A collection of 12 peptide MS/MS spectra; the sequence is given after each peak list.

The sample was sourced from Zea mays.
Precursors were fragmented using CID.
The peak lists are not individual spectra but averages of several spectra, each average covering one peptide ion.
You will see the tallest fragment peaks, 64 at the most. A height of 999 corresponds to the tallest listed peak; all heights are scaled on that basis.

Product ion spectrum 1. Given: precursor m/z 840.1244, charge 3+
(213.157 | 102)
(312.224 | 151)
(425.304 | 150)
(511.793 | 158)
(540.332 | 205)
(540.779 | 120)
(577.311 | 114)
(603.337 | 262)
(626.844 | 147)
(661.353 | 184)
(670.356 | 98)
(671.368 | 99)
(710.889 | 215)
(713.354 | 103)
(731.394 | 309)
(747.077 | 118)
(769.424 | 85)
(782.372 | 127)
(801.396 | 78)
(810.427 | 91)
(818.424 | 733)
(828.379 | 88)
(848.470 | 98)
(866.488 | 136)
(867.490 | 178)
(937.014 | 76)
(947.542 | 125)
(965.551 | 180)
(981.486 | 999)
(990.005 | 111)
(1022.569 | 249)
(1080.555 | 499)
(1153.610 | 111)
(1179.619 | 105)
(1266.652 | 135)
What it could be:
  VLVLDPQTVGMVSVVYSQSDLLR 99%
Calculated monoisotopic mass: 2517.3513 Da | Cleavages seen: 15 of 22 | Residues the ladder does not order: V1-L2, P6-T8, S19-R23
Identified fragments:
y8	981.49
y7	818.42
y9	1080.56
y6	731.39
y5	603.34
b10	1022.57
b5	540.33
b9	965.55
b3	312.22
b4	425.30
b8	866.49
y11	1266.65
b9-H2O	947.54
y9^2	540.78
b11	1153.61
y18^2	990.01
y10	1179.62
b2	213.16
b8-H2O	848.47
y7-NH3	801.40

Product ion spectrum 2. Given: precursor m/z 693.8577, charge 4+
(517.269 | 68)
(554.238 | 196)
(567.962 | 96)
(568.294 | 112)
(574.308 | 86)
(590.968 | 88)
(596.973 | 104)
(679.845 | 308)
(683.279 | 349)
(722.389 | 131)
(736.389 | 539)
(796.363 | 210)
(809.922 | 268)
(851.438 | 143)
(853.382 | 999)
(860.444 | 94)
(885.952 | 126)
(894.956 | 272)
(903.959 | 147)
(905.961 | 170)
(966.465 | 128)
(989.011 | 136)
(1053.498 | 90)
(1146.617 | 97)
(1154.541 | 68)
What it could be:
  VLSRPDVEHLPDIFTSLGLEYDEK 90%
Calculated monoisotopic mass: 2771.4018 Da | Cleavages seen: 11 of 23 | Residues the ladder does not order: V1-H9, P11-D12, Y21-K24
Identified fragments:
y7	853.38
b13^2	736.39
y5	683.28
b12^2	679.85
b16-H2O^2	894.96
b14^2	809.92
y6	796.36
y4	554.24
b16^2	903.96
b15-H2O^2	851.44
b18^2	989.01
y8	966.47
b10	1146.62
b15^2	860.44
y9	1053.50
y10	1154.54
b9^2	517.27

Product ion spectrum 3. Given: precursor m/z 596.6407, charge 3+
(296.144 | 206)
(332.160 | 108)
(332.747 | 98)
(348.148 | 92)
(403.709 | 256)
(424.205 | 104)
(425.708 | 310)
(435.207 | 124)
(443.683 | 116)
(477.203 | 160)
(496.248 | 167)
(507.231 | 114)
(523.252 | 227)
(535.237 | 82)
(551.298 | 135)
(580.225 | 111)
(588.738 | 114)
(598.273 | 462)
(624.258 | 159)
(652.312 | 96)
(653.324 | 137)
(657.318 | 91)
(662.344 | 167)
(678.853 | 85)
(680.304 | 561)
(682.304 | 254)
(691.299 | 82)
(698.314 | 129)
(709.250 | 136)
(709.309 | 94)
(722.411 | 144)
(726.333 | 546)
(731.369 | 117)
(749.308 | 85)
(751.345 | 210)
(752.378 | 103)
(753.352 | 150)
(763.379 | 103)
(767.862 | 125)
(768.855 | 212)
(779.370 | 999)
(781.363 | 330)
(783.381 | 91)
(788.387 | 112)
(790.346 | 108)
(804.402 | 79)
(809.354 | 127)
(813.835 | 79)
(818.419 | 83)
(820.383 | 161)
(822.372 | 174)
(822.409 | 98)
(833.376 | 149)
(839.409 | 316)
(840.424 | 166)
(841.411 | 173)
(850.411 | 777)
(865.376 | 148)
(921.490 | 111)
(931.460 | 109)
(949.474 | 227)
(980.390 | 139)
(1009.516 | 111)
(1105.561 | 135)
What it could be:
  WHEVAGVAVLQYSNSK 90%
Calculated monoisotopic mass: 1786.9002 Da | Cleavages seen: 7 of 15 | Residues the ladder does not order: W1-G6, S13-K16
Identified fragments:
b7	779.37
b8	850.41
b6	680.30
y6	726.33
y5	598.27
y7	839.41
b8^2	425.71
b9	949.47
a2	296.14
y7 isotope	840.42
y4	435.21
a9	921.49
y9	1009.52
b9-H2O	931.46
a8	822.41
a6	652.31
y6-NH3	709.31

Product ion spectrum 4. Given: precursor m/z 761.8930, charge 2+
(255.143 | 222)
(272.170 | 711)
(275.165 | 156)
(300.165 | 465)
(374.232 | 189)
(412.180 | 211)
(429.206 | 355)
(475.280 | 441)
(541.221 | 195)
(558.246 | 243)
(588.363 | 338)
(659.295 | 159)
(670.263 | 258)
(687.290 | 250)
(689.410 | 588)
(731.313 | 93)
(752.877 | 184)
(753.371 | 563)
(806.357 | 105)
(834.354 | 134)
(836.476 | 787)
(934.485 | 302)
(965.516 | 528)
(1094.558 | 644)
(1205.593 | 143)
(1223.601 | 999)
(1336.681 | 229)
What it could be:
  WLEEEFTLTVQK 99%
Calculated monoisotopic mass: 1521.7715 Da | Cleavages seen: 10 of 11 | Residues the ladder does not order: Q11-K12
Identified fragments:
y10	1223.60
y7	836.48
a2	272.17
y9	1094.56
y6	689.41
prec-NH3^2	753.37
y8	965.52
b2	300.17
y4	475.28
b3	429.21
y5	588.36
b5	687.29
b4	558.25
y11	1336.68
y3	374.23
prec-H2O^2	752.88
a5	659.30
y2	275.17
y10-H2O	1205.59
b6	834.35
a6	806.36

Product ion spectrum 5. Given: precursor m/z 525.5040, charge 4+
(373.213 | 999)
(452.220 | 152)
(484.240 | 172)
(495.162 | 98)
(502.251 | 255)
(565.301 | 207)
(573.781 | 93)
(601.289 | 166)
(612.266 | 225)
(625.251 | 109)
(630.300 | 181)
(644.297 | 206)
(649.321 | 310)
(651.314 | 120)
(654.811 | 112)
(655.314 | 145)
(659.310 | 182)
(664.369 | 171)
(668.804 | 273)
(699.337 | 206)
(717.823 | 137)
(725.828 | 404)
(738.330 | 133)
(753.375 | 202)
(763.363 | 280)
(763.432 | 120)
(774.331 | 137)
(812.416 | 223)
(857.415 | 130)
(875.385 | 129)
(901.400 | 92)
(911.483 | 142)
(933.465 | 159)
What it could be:
  YSEDVGHIHQGLNFEPTR 99%
Calculated monoisotopic mass: 2097.9868 Da | Cleavages seen: 9 of 17 | Residues the ladder does not order: Y1-D4, G6-I8, H9-Q10, P16-R18
Identified fragments:
y3	373.21
b13^2	725.83
y5	649.32
y6	763.36
b12^2	668.80
y4	502.25
b11^2	612.27
y13^2	753.38
y4-H2O	484.24
y8	933.47
b4	495.16
b8	901.40

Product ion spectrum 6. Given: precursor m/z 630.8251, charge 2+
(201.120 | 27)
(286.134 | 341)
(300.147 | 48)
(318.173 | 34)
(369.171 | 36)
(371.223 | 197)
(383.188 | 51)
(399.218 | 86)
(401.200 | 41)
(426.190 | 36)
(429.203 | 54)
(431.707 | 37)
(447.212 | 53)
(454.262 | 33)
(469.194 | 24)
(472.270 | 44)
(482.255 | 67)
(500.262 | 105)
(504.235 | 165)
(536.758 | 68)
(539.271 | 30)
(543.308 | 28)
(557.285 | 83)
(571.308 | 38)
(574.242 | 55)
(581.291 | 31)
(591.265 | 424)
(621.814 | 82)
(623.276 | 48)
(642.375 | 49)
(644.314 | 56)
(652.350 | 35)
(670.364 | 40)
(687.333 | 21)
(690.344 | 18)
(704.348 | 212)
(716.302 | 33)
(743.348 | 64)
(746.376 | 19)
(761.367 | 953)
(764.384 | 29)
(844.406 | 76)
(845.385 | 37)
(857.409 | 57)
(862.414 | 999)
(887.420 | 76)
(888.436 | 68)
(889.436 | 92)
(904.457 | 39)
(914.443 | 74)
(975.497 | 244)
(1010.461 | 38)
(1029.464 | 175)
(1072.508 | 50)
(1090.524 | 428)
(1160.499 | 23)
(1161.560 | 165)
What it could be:
  VADLTGLSGEGNK 99%
Calculated monoisotopic mass: 1259.6357 Da | Cleavages seen: 10 of 12 | Residues the ladder does not order: G11-K13
Identified fragments:
y9	862.41
y8	761.37
y11	1090.52
y6	591.27
b3	286.13
y10	975.50
y7	704.35
a4	371.22
y12	1161.56
y5	504.24
b5	500.26
b4	399.22
b6	557.29
prec-H2O^2	621.81
y9-H2O	844.41
y11-H2O^2	536.76
b5-H2O	482.26
y6-NH3	574.24
y4-H2O	429.20
y4	447.21
y11-H2O	1072.51
a7	642.38
int(ADL)	300.15
a5	472.27
int(ADLT)	401.20
b7	670.36
y9-NH3	845.39
y9^2	431.71
y3	318.17
b6-H2O	539.27
int(LS)	201.12

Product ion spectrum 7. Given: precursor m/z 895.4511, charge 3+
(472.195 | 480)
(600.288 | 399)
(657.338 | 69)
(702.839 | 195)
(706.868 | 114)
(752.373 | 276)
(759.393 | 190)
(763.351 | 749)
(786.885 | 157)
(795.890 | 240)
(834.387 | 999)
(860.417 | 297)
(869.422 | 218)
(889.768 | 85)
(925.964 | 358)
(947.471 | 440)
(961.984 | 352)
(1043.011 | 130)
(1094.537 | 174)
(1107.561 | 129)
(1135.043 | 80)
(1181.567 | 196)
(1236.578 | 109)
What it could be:
  VIGFDNIKQTQC[Carbamidomethyl]VSFIAYKPPGSD 90%
Calculated monoisotopic mass: 2683.3316 Da | Cleavages seen: 10 of 23 | Residues the ladder does not order: V1-I2, G3-I7, K8-C12, P20-D24
Identified fragments:
y8	834.39
y7	763.35
y5	472.20
y9	947.47
y6	600.29
b16^2	925.96
b15-H2O^2	860.42
b13^2	752.37
b14^2	795.89
b15^2	869.42
y11	1181.57
b12^2	702.84
b7	759.39
y10	1094.54
b14-H2O^2	786.89
b18^2	1043.01
y22^2	1236.58
prec-NH3^3	889.77

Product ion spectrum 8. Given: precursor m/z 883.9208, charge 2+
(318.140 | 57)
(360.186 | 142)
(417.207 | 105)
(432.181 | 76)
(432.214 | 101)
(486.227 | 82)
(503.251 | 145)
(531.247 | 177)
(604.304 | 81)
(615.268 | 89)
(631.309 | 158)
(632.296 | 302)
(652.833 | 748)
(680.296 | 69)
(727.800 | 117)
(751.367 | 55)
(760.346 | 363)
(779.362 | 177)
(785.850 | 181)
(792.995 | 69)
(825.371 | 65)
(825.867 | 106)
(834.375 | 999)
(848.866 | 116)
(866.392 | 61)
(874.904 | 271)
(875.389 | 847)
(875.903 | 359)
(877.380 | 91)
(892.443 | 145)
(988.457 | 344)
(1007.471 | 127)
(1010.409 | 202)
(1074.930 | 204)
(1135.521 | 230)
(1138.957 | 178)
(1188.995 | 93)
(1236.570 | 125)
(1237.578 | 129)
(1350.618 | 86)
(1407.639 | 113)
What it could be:
  VPYGNTFLDEQAQER 99%
Calculated monoisotopic mass: 1765.8271 Da | Cleavages seen: 12 of 14 | Residues the ladder does not order: Q13-R15
Identified fragments:
y14^2	834.38
y6	760.35
y8	988.46
b6	632.30
prec-H2O^2	874.90
y9	1135.52
y13^2	785.85
b5	531.25
b7	779.36
y5	631.31
b8	892.44
y4	503.25
b3	360.19
y10 isotope	1237.58
b9	1007.47
y10	1236.57
y12	1407.64
y14-NH3^2	825.87
b4	417.21
y3	432.21
b6-NH3	615.27
y11	1350.62
y4-NH3	486.23
a6	604.30
int(PYGN)	432.18
int(PYGNTF)	680.30
y14-H2O^2	825.37
int(PYG)	318.14
a7	751.37

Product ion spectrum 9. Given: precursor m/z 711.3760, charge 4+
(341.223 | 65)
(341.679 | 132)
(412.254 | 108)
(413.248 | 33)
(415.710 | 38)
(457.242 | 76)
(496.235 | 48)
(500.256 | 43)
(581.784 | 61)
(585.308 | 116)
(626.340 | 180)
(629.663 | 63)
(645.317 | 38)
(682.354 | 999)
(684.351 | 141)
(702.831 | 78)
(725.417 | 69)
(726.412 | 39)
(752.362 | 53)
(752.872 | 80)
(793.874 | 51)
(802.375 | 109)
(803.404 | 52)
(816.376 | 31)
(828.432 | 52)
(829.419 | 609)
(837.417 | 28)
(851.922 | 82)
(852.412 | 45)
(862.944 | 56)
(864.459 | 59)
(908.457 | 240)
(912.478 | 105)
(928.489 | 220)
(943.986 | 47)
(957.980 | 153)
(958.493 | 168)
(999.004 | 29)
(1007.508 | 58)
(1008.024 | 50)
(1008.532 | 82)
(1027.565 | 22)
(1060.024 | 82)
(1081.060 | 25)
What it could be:
  VLQAVDVPALHHLFDC[Carbamidomethyl]VVFPQQGPR 90%
Calculated monoisotopic mass: 2841.4748 Da | Cleavages seen: 11 of 24 | Residues the ladder does not order: V1-Q3, V5-D6, P8-D15, Q22-R25
Identified fragments:
y6	682.35
y7	829.42
b16^2	908.46
y8	928.49
b6	626.34
b17^2 isotope	958.49
b17^2	957.98
y6^2	341.68
y5	585.31
b4	412.25
b18^2 2nd isotope	1008.53
y4	457.24
b7	725.42
b3	341.22
b18^2	1007.51
b15^2	828.43
b18^2 isotope	1008.02
b7 isotope	726.41
b18-NH3^2	999.00
b19^2	1081.06
y9	1027.57

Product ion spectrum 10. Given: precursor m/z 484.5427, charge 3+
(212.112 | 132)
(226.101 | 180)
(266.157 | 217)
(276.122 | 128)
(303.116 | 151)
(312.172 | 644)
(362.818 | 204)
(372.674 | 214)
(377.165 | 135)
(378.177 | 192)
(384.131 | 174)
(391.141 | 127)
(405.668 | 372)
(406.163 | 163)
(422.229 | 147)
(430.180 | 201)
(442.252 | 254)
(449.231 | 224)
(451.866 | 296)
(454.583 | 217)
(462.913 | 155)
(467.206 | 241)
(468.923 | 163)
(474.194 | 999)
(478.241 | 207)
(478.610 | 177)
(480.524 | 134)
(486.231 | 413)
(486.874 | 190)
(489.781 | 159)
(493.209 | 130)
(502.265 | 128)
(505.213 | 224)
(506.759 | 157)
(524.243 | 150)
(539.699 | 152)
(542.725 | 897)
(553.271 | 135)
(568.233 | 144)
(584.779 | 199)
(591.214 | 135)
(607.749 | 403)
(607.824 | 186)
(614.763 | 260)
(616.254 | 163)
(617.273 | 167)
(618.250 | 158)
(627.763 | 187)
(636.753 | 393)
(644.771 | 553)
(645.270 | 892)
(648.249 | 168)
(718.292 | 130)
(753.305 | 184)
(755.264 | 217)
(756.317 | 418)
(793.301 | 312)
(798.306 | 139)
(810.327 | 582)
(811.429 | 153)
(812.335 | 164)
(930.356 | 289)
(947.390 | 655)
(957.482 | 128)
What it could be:
  YGFHHGGC[Carbamidomethyl]SHHR 99%
Calculated monoisotopic mass: 1450.6061 Da | Cleavages seen: 9 of 11 | Residues the ladder does not order: C8-S9, H11-R12
Identified fragments:
y8^2	474.19
y9^2	542.73
y8	947.39
y2	312.17
y7	810.33
y11^2	644.77
b7	756.32
y10-NH3^2	607.75
y7^2	405.67
y7-NH3	793.30
y8-NH3	930.36
y3	449.23
b4	505.21
y11^3	430.18
y6	753.31
y7^2 isotope	406.16
y10^2	616.25
y6^2	377.17

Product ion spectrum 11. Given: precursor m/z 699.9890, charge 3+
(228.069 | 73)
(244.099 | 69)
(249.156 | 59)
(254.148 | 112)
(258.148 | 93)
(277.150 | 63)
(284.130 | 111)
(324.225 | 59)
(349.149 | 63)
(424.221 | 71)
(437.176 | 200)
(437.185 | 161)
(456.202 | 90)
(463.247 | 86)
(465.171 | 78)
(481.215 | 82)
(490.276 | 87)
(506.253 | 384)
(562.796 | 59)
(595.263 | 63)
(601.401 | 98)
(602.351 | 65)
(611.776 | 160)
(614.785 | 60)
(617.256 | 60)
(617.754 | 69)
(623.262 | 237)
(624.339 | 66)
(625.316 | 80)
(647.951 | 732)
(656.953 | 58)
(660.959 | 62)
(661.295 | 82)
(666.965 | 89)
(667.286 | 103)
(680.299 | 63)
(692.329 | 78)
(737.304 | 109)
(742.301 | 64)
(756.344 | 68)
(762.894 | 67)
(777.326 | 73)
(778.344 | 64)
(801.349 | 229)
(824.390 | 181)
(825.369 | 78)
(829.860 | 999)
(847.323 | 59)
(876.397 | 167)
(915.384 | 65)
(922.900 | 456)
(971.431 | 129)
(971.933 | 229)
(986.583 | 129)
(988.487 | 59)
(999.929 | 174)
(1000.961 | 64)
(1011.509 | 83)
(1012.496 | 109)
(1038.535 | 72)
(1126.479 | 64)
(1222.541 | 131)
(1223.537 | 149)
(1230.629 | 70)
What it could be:
  VGPWGGAGGHPWDDGGYSGIR 90%
Calculated monoisotopic mass: 2096.9453 Da | Cleavages seen: 9 of 20 | Residues the ladder does not order: G6-A7, P11-D13, D14-R21
Identified fragments:
y17^2	829.86
y19^3	647.95
y18^2	922.90
y16^2	801.35
y19^2 isotope	971.93
y8	824.39
y20^2	999.93
b10	876.40
y11^2	611.78
y11 isotope	1223.54
y11	1222.54
y19^2	971.43
b3	254.15
y14^2	737.30
y20^3	666.97
b7	625.32
y7-NH3	692.33
y12^2	680.30

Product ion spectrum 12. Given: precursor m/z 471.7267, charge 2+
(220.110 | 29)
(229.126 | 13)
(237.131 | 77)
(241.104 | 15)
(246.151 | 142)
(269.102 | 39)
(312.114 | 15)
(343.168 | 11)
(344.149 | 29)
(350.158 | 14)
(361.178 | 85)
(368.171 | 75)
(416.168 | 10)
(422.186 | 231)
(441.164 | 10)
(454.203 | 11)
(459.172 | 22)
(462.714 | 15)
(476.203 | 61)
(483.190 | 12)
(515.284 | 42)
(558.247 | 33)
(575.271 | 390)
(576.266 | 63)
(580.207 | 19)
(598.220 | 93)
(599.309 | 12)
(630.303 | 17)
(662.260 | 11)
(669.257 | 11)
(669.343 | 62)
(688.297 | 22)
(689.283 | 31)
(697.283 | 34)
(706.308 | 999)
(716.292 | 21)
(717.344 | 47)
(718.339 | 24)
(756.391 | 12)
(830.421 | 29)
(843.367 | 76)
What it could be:
  VHMVDDAR 99%
Calculated monoisotopic mass: 941.4389 Da | Cleavages seen: 6 of 7 | Residues the ladder does not order: A7-R8
Identified fragments:
y6	706.31
y5	575.27
y7^2	422.19
y2	246.15
y3	361.18
b2	237.13
y7	843.37
b3	368.17
y5 isotope	576.27
y4	476.20
int(HM)	269.10
b6	697.28
y5-NH3	558.25
y6-NH3	689.28
y3-NH3	344.15
y4-NH3	459.17
y6-H2O	688.30
prec-H2O^2	462.71
int(HM-CO)	241.10
b3-H2O	350.16
y2-NH3	229.13
int(HMVD)	483.19
y3-H2O	343.17